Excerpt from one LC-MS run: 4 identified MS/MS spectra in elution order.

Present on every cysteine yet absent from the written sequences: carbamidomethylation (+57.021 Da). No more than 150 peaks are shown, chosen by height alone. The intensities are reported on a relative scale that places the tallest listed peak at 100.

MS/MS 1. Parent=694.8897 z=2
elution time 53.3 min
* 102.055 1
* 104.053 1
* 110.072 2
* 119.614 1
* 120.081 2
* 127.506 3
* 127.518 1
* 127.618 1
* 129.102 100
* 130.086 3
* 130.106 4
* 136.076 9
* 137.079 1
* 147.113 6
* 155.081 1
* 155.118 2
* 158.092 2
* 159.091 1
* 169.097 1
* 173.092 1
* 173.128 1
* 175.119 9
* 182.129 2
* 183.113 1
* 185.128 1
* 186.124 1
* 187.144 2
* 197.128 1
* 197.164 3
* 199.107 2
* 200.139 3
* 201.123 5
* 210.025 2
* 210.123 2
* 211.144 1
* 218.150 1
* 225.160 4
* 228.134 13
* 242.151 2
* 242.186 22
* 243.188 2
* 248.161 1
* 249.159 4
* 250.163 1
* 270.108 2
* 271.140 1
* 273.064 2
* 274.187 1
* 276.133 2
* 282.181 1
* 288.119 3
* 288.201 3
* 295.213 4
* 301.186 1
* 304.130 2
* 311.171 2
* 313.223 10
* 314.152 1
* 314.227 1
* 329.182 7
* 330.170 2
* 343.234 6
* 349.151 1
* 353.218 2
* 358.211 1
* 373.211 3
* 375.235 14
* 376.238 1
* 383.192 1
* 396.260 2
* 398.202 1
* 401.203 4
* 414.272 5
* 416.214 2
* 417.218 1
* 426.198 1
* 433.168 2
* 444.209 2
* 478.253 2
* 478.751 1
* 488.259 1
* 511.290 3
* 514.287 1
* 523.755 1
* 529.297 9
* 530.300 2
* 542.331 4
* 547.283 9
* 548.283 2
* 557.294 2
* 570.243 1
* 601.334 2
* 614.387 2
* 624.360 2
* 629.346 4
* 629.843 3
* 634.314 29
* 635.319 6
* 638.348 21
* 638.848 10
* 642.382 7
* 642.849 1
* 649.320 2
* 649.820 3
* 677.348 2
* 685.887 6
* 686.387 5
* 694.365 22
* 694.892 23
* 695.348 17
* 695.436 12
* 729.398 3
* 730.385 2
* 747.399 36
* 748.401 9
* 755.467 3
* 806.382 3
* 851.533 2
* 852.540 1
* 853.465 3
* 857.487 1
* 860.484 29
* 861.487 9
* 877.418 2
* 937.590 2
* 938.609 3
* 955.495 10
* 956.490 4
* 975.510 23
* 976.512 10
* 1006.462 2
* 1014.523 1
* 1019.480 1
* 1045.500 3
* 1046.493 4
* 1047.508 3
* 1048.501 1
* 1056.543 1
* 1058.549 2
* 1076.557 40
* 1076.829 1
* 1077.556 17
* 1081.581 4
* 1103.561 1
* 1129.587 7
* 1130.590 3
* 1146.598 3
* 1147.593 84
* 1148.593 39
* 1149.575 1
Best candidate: LKATDIISGDTVR
Confidence: confident
Chemical formula: C59H105N17O21
Monoisotopic mass: 1387.7671 Da
Explained intensity: 60%
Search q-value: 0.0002
What each peak is: 175.119 y1, 274.187 y2, 375.235 y3, 547.283 y5, 634.314 y6, 747.399 y7, 860.484 y8, 975.510 y9, 488.259 y9^2+, 1076.557 y10, 1147.593 y11, 638.348 y12^2+, 242.186 b2, 313.223 b3, 414.272 b4, 529.297 b5, 642.382 b6, 755.467 b7, 158.092 y1-NH3, 358.211 y3-NH3, 1058.549 y10-H2O, 1129.587 y11-H2O, 629.346 y12-H2O^2+, 225.160 b2-NH3, 295.213 b3-H2O, 396.260 b4-H2O, 511.290 b5-H2O, 614.387 a6, 685.887 precursor-H2O^2+, 694.892 precursor^2+, 155.081 int(AT-H2O), 173.092 int(AT), 173.128 int(IS-CO), 183.113 int(IS-H2O), 200.139 int(KA), 201.123 int(IS), 270.108 int(ATD-H2O), 288.119 int(ATD), 301.186 int(KAT), 401.203 int(ATDI), 416.214 int(KATD), 243.188 b2 isotope, 314.227 b3 isotope, 376.238 y3 isotope, 530.300 b5 isotope, 548.283 y5 isotope, 629.843 y12-H2O^2+ isotope, 635.319 y6 isotope, 638.848 y12^2+ isotope, 686.387 precursor-H2O^2+ isotope, 748.401 y7 isotope, 861.487 y8 isotope, 976.512 y9 isotope, 1077.556 y10 isotope, 1130.590 y11-H2O isotope, 1148.593 y11 isotope

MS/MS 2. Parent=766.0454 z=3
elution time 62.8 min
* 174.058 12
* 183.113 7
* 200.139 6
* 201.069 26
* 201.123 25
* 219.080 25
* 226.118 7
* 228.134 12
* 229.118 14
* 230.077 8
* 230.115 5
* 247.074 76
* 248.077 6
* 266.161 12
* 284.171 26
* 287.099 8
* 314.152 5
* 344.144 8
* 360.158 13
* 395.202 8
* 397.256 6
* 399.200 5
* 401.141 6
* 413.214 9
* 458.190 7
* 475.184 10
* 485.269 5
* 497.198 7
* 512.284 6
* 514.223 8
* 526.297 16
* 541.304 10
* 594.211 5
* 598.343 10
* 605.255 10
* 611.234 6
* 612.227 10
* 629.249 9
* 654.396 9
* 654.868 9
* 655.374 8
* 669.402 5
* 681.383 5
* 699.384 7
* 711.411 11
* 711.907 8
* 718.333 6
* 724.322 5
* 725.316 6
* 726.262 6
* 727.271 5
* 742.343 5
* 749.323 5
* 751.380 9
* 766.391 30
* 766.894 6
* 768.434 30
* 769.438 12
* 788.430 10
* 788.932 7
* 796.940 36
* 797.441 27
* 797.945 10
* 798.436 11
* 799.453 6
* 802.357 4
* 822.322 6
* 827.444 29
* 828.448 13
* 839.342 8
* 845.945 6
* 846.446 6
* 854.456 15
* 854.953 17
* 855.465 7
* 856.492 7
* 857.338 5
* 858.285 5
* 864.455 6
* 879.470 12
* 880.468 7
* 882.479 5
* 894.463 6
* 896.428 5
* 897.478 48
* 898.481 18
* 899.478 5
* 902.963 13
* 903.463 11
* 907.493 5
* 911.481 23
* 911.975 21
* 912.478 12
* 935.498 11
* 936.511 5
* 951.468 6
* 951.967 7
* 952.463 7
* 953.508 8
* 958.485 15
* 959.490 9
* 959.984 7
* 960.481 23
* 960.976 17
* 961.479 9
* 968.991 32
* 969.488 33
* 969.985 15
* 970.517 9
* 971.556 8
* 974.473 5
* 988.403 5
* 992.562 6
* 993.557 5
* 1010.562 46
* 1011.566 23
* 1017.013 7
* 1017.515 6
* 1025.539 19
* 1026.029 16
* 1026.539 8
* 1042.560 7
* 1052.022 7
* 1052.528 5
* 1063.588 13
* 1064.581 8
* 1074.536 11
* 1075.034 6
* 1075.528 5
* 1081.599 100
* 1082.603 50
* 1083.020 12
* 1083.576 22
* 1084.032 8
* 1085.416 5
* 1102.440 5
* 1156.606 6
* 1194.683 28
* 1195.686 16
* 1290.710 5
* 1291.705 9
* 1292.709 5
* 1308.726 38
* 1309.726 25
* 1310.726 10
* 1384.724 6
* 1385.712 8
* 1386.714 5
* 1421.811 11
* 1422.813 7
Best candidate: MDLDNDGNLNIAIENKLEHK
Confidence: confident
Chemical formula: C96H158N28O35S
Monoisotopic mass: 2295.1165 Da
Explained intensity: 69%
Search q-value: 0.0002
What each peak is: 284.171 y2, 413.214 y3, 526.297 y4, 654.396 y5, 768.434 y6, 897.478 y7, 1010.562 y8, 1081.599 y9, 541.304 y9^2+, 1194.683 y10, 1308.726 y11, 654.868 y11^2+, 1421.811 y12, 711.411 y12^2+, 796.940 y14^2+, 854.456 y15^2+, 911.481 y16^2+, 968.991 y17^2+, 1025.539 y18^2+, 247.074 b2, 360.158 b3, 475.184 b4, 988.403 b9, 1102.440 b10, 266.161 y2-H2O, 395.202 y3-H2O, 879.470 y7-H2O, 1063.588 y9-H2O, 1290.710 y11-H2O, 1291.705 y11-NH3, 788.430 y14-NH3^2+, 845.945 y15-NH3^2+, 902.963 y16-NH3^2+, 960.481 y17-NH3^2+, 1017.013 y18-NH3^2+, 1074.536 y19-NH3^2+, 858.285 b8-NH3, 1085.416 b10-NH3, 219.080 a2, 200.139 int(NL-CO), 201.123 int(DL-CO), 228.134 int(NL), 229.118 int(DL), 230.077 int(DN), 287.099 int(NDG), 344.144 int(DLD), 399.200 int(GNLN), 401.141 int(NDGN), 458.190 int(DLDN), 485.269 int(IENK), 248.077 b2 isotope, 655.374 y11^2+ isotope, 711.907 y12^2+ isotope, 769.438 y6 isotope, 788.932 y14-NH3^2+ isotope, 797.441 y14^2+ isotope, 797.945 y14^2+ 2nd isotope, 846.446 y15-NH3^2+ isotope, 854.953 y15^2+ isotope, 880.468 y7-H2O isotope, 898.481 y7 isotope, 899.478 y7 2nd isotope, 903.463 y16-NH3^2+ isotope, 911.975 y16^2+ isotope, 912.478 y16^2+ 2nd isotope, 960.976 y17-NH3^2+ isotope, 961.479 y17-NH3^2+ 2nd isotope, 969.488 y17^2+ isotope, 969.985 y17^2+ 2nd isotope, 1011.566 y8 isotope, 1017.515 y18-NH3^2+ isotope, 1075.034 y19-NH3^2+ isotope, 1075.528 y19-NH3^2+ 2nd isotope, 1082.603 y9 isotope, 1195.686 y10 isotope, 1292.709 y11-NH3 isotope, 1309.726 y11 isotope, 1310.726 y11 2nd isotope, 1422.813 y12 isotope

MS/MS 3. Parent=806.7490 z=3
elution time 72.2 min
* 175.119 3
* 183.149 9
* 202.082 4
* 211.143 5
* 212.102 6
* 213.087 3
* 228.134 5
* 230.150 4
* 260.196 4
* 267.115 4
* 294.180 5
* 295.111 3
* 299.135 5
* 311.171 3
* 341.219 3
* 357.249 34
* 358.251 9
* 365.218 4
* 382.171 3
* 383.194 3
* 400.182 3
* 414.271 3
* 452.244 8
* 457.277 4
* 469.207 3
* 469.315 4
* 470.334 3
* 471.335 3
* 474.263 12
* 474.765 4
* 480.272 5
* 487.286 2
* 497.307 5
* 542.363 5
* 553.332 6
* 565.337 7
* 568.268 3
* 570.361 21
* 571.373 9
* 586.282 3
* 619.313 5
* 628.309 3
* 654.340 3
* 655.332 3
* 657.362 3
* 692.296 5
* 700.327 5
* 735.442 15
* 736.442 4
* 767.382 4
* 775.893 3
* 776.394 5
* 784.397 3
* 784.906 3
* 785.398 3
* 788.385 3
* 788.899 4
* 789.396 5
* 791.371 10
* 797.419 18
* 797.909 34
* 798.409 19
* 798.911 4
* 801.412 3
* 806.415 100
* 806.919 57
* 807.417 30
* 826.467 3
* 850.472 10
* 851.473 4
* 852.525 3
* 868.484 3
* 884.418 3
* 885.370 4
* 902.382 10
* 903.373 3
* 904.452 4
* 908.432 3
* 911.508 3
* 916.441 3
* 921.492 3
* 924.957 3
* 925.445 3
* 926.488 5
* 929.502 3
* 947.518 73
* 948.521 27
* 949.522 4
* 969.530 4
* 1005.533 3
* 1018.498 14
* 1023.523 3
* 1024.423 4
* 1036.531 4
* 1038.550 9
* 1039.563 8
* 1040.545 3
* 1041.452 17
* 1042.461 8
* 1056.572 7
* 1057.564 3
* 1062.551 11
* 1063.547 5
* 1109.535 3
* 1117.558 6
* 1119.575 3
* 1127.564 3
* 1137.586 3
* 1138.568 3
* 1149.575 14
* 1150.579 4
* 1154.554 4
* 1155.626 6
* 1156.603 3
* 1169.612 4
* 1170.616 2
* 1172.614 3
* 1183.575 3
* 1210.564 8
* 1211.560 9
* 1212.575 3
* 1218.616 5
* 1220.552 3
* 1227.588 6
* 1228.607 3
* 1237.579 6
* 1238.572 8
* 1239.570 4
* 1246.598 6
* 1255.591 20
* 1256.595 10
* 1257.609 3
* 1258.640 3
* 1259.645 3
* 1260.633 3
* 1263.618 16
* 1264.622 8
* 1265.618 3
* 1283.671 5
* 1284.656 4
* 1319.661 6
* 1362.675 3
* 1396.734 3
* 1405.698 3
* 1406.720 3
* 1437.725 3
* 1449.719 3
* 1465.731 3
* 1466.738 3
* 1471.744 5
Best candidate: TKLNIPNSTSVNSDPDGLLSAFK
Confidence: fairly confident
Chemical formula: C105H172N28O37
Monoisotopic mass: 2417.2438 Da
Explained intensity: 34%
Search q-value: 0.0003
What each peak is: 294.180 y2, 365.218 y3, 452.244 y4, 565.337 y5, 735.442 y7, 850.472 y8, 947.518 y9, 474.263 y9^2+, 1062.551 y10, 1149.575 y11, 1263.618 y12, 1362.675 y13, 1449.719 y14, 775.893 y15^2+, 924.957 y18^2+, 230.150 b2, 457.277 b4, 570.361 b5, 868.484 b8, 969.530 b9, 1056.572 b10, 1155.626 b11, 1471.744 b14, 929.502 y9-H2O, 1246.598 y12-NH3, 767.382 y15-NH3^2+, 916.441 y18-NH3^2+, 553.332 b5-NH3, 1038.550 b10-H2O, 776.394 b15-NH3^2+, 1127.564 b22-H2O^2+, 542.363 a5, 299.135 int(PNS), 341.219 int(LNI), 383.194 int(PDGL), 400.182 int(PNST), 469.315 int(KLNI), 586.282 int(PNSTSV), 474.765 y9^2+ isotope, 736.442 y7 isotope, 851.473 y8 isotope, 948.521 y9 isotope, 949.522 y9 2nd isotope, 1039.563 b10-H2O isotope, 1063.547 y10 isotope, 1150.579 y11 isotope, 1264.622 y12 isotope, 1265.618 y12 2nd isotope

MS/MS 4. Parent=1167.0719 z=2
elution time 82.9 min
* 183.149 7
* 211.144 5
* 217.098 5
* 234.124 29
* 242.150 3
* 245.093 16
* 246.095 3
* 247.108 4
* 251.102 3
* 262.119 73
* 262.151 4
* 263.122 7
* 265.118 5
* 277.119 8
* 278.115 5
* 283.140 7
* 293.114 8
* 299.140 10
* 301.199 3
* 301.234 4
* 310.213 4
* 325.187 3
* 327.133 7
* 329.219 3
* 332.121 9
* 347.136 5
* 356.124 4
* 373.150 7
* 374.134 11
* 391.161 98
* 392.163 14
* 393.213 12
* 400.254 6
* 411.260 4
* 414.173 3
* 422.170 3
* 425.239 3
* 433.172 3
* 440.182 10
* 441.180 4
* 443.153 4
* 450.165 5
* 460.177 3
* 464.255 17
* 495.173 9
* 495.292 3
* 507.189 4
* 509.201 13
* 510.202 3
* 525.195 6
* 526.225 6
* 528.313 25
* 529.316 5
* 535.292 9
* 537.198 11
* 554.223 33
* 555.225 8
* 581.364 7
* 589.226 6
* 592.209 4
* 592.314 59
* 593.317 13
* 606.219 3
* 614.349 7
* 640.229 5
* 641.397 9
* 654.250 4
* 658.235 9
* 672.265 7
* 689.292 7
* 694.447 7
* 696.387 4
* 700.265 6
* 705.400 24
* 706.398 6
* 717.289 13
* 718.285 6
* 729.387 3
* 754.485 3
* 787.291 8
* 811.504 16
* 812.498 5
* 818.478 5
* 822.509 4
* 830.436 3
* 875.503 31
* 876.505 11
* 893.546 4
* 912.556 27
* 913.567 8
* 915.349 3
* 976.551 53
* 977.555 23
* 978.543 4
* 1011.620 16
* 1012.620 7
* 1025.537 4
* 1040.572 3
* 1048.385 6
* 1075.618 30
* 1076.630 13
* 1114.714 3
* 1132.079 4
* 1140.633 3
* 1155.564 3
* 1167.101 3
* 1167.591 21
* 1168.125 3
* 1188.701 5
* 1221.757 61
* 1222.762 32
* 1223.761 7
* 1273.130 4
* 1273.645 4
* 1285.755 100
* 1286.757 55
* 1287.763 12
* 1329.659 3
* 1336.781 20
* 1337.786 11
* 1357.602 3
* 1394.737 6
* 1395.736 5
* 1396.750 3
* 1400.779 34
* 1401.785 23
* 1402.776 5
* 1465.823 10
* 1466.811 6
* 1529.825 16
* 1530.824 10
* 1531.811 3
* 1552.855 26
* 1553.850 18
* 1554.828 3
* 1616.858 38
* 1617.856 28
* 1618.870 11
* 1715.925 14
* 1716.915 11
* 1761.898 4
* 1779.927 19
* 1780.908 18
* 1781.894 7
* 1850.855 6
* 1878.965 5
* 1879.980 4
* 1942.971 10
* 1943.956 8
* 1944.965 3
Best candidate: NFEYYSEDPIVTGLIGAAM[Oxidation]VK
Confidence: confident
Chemical formula: C106H161N23O34S
Monoisotopic mass: 2332.1297 Da
Explained intensity: 82%
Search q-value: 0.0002
What each peak is: 393.213 y3, 464.255 y4, 535.292 y5, 592.314 y6, 705.400 y7, 818.478 y8, 875.503 y9, 976.551 y10, 1075.618 y11, 1188.701 y12, 1285.755 y13, 1400.779 y14, 1529.825 y15, 1616.858 y16, 1779.927 y17, 1942.971 y18, 262.119 b2, 391.161 b3, 554.223 b4, 717.289 b5, 1048.385 b8, 1357.602 b11, 329.219 y3-CH4SO, 400.254 y4-CH4SO, 528.313 y6-CH4SO, 641.397 y7-CH4SO, 754.485 y8-CH4SO, 811.504 y9-CH4SO, 912.556 y10-CH4SO, 1011.620 y11-CH4SO, 1221.757 y13-CH4SO, 1336.781 y14-CH4SO, 1465.823 y15-CH4SO, 1552.855 y16-CH4SO, 1715.925 y17-CH4SO, 1761.898 y17-H2O, 245.093 b2-NH3, 373.150 b3-H2O, 374.134 b3-NH3, 537.198 b4-NH3, 700.265 b5-NH3, 787.291 b6-NH3, 915.349 b7-H2O, 234.124 a2, 689.292 a5, 183.149 int(PI-CO), 211.144 int(PI), 242.150 int(IGA), 251.102 int(YS), 265.118 int(EY-CO), 277.119 int(FE), 293.114 int(EY), 299.140 int(YY-CO), 310.213 int(PIV), 327.133 int(YY), 347.136 int(GAAM[Oxidation]), 411.260 int(PIVT), 422.170 int(FEY-H2O), 425.239 int(DPIV), 440.182 int(FEY), 495.173 int(YSED), 581.364 int(PIVTGL), 246.095 b2-NH3 isotope, 263.122 b2 isotope, 392.163 b3 isotope, 529.316 y6-CH4SO isotope, 555.225 b4 isotope, 593.317 y6 isotope, 706.398 y7 isotope, 876.505 y9 isotope, 913.567 y10-CH4SO isotope, 977.555 y10 isotope, 1012.620 y11-CH4SO isotope, 1076.630 y11 isotope, 1222.762 y13-CH4SO isotope, 1223.761 y13-CH4SO 2nd isotope, 1286.757 y13 isotope, 1287.763 y13 2nd isotope, 1337.786 y14-CH4SO isotope, 1401.785 y14 isotope, 1530.824 y15 isotope, 1553.850 y16-CH4SO isotope, 1617.856 y16 isotope, 1618.870 y16 2nd isotope, 1716.915 y17-CH4SO isotope

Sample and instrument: The biological material was derived from Segatella baroniae B14. Experimental condition: strain: B14; material: cells; medium: M2-B. Digested with trypsin. Acquired on Q Exactive HF with HCD.